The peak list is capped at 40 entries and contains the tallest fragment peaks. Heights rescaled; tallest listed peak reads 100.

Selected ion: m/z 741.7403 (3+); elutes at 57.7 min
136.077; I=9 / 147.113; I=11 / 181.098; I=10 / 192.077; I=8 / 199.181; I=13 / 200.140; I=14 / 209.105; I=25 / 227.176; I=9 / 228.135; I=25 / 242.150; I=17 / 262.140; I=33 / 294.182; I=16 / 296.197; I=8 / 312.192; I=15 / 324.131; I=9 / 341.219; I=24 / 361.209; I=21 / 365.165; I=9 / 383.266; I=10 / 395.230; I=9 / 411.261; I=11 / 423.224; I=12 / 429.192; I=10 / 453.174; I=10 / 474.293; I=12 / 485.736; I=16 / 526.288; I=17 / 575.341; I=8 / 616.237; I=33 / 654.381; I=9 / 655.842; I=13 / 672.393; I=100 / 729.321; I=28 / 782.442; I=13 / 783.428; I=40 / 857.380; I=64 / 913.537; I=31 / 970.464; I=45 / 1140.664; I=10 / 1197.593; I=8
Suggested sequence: AHDEYLQLLNLLQPTLVDK (99%)
PTMs: none | Chemical formula: C101H163N25O31 | Precursor mass error: +2.0 ppm | Bond coverage: 16 of 18 | Protein: Interferon-induced helicase C domain-containing protein 1 (IFIH1, Q9BYX4) | Taxon: Homo sapiens
Ion assignments:
672.393 y6
857.380 b7
970.464 b8
783.428 y7-NH3
616.237 b5
262.140 y2
913.537 y8
729.321 b6
209.105 b2
228.135 internal LN
341.219 internal LLN
361.209 y3
526.288 internal PTLVD
242.150 internal LQ
485.736 b8^2+
294.182 internal PTL-H2O
312.192 internal PTL
200.140 internal LN-CO
199.181 internal LL-CO
655.842 b11^2+
782.442 y7-H2O
474.293 y4
411.261 internal PTLV
147.113 y1
453.174 b4
1140.664 y10
429.192 b7^2+
136.077 Y immonium
324.131 b3
227.176 internal LL
365.165 b6^2+
654.381 y6-H2O
1197.593 b10
575.341 y5

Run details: The sample was prepared from Homo sapiens. Dissociation method: HCD.